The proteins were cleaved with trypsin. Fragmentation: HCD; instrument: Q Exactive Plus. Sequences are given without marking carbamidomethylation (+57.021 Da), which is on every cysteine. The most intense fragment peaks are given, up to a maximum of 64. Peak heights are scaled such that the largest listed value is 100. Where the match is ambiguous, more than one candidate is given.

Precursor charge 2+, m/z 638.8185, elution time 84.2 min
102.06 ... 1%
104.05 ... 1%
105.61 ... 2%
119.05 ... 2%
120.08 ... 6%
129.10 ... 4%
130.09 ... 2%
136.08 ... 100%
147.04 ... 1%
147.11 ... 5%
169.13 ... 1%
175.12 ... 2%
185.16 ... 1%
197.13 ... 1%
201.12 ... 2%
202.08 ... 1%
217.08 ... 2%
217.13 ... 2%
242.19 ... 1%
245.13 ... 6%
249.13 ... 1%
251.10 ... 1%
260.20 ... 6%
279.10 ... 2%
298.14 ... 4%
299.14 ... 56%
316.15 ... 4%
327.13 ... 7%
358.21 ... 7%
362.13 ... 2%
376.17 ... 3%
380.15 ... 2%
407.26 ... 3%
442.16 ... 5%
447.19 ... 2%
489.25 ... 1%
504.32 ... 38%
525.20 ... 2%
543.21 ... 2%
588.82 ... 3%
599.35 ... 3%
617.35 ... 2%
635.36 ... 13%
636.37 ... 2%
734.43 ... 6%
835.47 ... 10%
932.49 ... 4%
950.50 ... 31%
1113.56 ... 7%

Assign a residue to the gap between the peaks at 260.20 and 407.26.
The distance between the peaks is 147.06, which fits the residue mass of phenylalanine (F), 147.07.

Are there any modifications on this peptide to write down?
Nope.

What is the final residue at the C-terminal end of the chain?
Lysine (K)

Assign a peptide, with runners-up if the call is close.
YYDTVMPFLK (confident)

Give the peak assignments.
136.08 [Imm-Y]; 299.14 [a2]; 504.32 [y4]; 950.50 [y8]; 635.36 [y5]; 835.47 [y7]; 327.13 [b2]; 358.21 [internal-PFL]; 1113.56 [y9]; 245.13 [internal-PF]; 734.43 [y6]; 260.20 [y2]; 120.08 [Imm-F]; 442.16 [b3]; 147.11 [y1]; 298.14 [internal-DTV-H2O]; 316.15 [internal-DTV]; 932.49 [y8-H2O]; 129.10 [y1-H2O]; 376.17 [internal-MPF]; 407.26 [y3]; 362.13 [internal-YDT-H2O]; 279.10 [internal-YD]; 380.15 [internal-YDT]; 447.19 [internal-DTVM]; 217.13 [internal-PF-CO]; 525.20 [b4-H2O]; 201.12 [internal-TV]; 130.09 [y1-NH3]; 217.08 [internal-DT]; 543.21 [b4]; 489.25 [internal-MPFL]; 104.05 [Imm-M]; 251.10 [internal-YD-CO]; 242.19 [y2-H2O]

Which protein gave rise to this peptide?
TOG domain-containing protein (AXG93_1440s1130, A0A176W1X6), residues 542 to 551.

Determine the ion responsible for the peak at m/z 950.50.
The peak at m/z 950.50 comes from y8, that is, the last 8 residues (DTVMPFLK), charge 1+.

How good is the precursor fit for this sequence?
Theory gives m/z 638.8177; the error is then +1.2 ppm.